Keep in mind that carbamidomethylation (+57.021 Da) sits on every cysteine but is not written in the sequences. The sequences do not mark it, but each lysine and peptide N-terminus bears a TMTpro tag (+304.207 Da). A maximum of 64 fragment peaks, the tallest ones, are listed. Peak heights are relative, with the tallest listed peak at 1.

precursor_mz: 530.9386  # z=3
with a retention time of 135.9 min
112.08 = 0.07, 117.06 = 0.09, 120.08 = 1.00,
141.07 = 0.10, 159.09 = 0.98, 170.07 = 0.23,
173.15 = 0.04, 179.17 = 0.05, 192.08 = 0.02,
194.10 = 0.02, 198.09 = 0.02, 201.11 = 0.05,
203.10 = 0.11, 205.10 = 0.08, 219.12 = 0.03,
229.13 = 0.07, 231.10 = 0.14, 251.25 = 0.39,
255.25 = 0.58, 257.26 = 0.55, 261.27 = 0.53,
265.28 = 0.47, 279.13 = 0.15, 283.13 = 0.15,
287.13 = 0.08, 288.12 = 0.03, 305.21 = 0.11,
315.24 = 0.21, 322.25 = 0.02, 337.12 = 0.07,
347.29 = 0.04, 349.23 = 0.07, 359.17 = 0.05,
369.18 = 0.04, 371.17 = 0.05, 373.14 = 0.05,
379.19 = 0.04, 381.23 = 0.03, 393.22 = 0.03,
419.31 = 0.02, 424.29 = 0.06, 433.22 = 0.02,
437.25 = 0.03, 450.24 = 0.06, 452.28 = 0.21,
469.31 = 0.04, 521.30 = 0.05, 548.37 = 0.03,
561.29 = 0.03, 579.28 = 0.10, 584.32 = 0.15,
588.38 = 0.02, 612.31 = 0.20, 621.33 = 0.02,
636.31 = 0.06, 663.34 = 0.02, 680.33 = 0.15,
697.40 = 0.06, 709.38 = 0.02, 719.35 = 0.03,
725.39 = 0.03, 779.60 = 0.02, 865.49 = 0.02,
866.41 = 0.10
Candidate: FCIWTEGAFR [0.99]
Mods: only the fixed ones; Elemental formula: C68[13C]7H108N16[15N]2O18S; Calculated monoisotopic mass: 1589.7985 Da; Mass error: -2.9 ppm; Precursor neutral mass: 1589.794 Da
Annotated peaks: y3 at 393.22 | y4 at 450.24 | y5 at 579.28 | y6 at 680.33 | y7 at 866.41 | b1 at 452.28 | b2 at 612.31 | b3 at 725.39 | y4-NH3 at 433.22 | a1 at 424.29 | a2 at 584.32 | a3 at 697.40 | imm(F) at 120.08 | imm(W) at 159.09

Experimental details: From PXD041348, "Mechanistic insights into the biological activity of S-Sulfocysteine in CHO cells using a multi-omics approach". Organism of origin: Cricetulus griseus. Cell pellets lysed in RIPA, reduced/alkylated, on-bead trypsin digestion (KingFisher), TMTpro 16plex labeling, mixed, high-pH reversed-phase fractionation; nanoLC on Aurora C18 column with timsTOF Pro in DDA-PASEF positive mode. Recorded for this sample: run type: fraction series; strain: CHO-K1 GS; material: cells; extract: tryptic peptides, high pH reversed-phase fraction; fraction: fraction 4. The sample was digested using trypsin. Instrument of acquisition: timsTOF Pro.